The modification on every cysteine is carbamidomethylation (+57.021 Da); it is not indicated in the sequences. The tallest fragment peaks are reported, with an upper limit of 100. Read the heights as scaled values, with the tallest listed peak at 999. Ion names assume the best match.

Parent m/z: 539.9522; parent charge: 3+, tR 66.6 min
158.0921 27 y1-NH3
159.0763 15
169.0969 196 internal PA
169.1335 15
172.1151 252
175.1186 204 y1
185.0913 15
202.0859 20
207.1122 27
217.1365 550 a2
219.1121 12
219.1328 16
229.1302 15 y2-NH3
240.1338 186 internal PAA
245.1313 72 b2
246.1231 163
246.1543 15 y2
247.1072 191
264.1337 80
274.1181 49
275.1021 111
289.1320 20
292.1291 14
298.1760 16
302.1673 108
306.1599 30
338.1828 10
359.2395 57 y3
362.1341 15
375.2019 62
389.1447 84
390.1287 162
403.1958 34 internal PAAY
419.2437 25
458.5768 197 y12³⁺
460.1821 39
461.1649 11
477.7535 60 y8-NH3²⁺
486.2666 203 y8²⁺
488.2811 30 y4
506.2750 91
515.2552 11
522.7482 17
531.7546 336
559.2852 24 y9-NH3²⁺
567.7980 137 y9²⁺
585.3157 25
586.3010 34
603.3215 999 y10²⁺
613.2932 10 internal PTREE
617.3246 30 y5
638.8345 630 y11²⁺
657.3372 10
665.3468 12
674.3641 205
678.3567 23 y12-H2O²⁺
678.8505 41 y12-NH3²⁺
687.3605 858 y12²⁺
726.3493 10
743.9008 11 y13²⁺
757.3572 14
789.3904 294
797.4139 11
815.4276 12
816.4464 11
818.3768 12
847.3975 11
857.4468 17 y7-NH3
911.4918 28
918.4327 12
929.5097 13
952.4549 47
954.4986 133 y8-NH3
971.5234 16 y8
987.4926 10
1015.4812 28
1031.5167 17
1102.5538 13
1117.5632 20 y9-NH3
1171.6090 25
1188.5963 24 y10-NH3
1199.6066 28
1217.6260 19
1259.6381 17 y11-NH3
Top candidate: MIPAAYPTREEIAR
Chance of being right: 0.99
Molecular formula: C71H116N20O21S | Precursor error: +0.2 ppm | Bonds covered: 11 of 13 | Protein match: Orotate phosphoribosyltransferase (pyrE, Q5LQ42) | Protein positions: 1-14 | Organism: Ruegeria pomeroyi | Observed mass: 1616.835 Da

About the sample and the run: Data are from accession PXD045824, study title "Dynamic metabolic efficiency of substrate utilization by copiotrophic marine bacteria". Species listed for the study: Alteromonas macleodii and Ruegeria pomeroyi DSS-3. Recorded for this sample: strain: DSS-3; material: cells; medium: acetate. Enzymatic digestion was performed using trypsin. Acquisition was done on Orbitrap Fusion.